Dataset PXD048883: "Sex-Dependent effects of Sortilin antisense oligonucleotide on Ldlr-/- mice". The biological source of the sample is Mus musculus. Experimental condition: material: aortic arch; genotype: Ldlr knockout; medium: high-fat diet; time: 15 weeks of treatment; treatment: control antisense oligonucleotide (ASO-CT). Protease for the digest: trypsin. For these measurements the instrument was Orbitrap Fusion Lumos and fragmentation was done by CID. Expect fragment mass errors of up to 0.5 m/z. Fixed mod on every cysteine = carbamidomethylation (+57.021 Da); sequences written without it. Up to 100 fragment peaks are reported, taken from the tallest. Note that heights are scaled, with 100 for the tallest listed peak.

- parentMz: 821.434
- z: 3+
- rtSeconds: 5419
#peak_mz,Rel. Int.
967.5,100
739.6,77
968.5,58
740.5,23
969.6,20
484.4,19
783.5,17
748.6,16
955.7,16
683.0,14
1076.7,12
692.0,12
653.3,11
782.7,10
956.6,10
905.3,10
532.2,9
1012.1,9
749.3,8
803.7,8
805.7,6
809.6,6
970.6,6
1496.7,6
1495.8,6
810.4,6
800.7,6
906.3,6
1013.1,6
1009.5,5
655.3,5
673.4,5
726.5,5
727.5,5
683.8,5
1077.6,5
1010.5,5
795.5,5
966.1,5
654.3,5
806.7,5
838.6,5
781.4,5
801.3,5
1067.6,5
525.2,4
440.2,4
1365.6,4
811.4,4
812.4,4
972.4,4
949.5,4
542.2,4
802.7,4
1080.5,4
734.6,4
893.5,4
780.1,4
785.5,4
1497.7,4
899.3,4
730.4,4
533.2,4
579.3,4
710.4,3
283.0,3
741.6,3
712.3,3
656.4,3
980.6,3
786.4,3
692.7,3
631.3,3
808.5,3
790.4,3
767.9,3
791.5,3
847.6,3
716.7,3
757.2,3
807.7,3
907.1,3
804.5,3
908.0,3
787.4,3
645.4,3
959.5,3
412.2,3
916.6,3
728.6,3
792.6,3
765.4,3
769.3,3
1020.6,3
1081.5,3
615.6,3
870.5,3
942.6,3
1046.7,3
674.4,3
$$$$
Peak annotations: 579.3 y5, 726.5 y6 +F, 783.5 y7 +G, 870.5 y8 +S, 967.5 y9 +P, 484.4 y9^2, 1080.5 y10 +I, 655.3 y12^2 +QT, 905.3 y17^2, 412.2 b4, 525.2 b5 +L, 653.3 b6 +Q, 710.4 b7 +G, 1009.5 b9 +IW, 692.0 b13^2, 1495.8 b14 +I, 748.6 b14^2, 765.4 y7-H2O, 949.5 y9-H2O, 683.0 b13-H2O^2, 739.6 b14-H2O^2, 654.3 b6+i, 968.5 y9+i, 1081.5 y10+i, 1496.7 b14+i
Call: PSQVLQGIWGSQTIPSGFGFSLR
Confidence: secure
Mods: none
Monoisotopic mass: 2461.2754 Da
Explained intensity: 51%
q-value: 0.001
Taxon: Mus musculus
Observed mass: 2461.280 Da
Order not shown by the fragments: P1-V4, I8-W9, G10-S11, Q12-T13, G19-R23